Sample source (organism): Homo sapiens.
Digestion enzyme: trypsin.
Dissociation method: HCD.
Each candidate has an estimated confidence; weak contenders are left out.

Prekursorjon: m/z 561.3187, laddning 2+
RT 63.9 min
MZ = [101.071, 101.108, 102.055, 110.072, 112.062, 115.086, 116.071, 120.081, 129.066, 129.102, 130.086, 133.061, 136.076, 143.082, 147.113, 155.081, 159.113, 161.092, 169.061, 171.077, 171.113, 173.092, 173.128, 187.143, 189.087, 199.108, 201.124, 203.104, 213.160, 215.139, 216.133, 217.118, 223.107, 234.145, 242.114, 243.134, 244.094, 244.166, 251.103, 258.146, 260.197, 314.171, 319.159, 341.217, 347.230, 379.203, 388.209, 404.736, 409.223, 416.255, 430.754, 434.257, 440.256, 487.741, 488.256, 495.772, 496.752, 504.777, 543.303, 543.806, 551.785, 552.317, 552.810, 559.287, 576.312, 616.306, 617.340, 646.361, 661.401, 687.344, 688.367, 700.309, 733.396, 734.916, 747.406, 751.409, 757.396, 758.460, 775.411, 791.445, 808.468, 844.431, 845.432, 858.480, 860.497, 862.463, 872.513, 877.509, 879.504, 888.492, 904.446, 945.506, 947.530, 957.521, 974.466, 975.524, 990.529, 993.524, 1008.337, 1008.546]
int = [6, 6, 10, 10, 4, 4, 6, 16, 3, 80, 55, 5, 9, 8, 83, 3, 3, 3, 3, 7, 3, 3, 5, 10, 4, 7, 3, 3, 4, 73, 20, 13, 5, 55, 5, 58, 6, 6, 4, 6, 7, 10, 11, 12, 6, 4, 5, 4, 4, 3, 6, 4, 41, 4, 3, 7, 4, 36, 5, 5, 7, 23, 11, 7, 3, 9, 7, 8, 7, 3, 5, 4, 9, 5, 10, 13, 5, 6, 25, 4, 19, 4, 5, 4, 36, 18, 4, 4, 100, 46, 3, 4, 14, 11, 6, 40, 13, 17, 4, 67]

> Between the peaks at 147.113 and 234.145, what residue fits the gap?
The gap equals 87.032 and corresponds to serine (S), which has a residue mass of 87.032.

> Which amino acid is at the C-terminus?
Lysine [K].

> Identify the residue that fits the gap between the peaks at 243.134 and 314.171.
The peaks are 71.037 apart, matching alanine (A) with residue mass 71.037.

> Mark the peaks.
y1 +K (147.113), y2 +S (234.145), y3 +L (347.230), y4 +S (434.257), y6 +RA (661.401), y7 +F (808.468), y7^2 (404.736), y8 +A (879.504), y8^2 (440.256), y9 +E (1008.546), y9^2 (504.777), b2 +IE (243.134), b3 +A (314.171), b5 +FR (617.340), b7 +AS (775.411), b7^2 (388.209), b8 +L (888.492), b9 +S (975.524), y1-18 (129.102), y1-17 (130.086), y2-18 (216.133), y2-17 (217.118), y7-17 (791.445), y9-18 (990.529), y9-18^2 (495.772), b7-18 (757.396), b7-18^2 (379.203), b9-18 (957.521), a2 (215.139), a8 (860.497), a9 (947.530), precursor-18^2 (552.317), precursor-17^2 (552.810), SL-28 internal (173.128), SL internal (201.124), imm(K) (101.108), imm(E) (102.055), imm(F) (120.081)

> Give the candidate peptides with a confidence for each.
{"IEAFRASLSK": "confident"}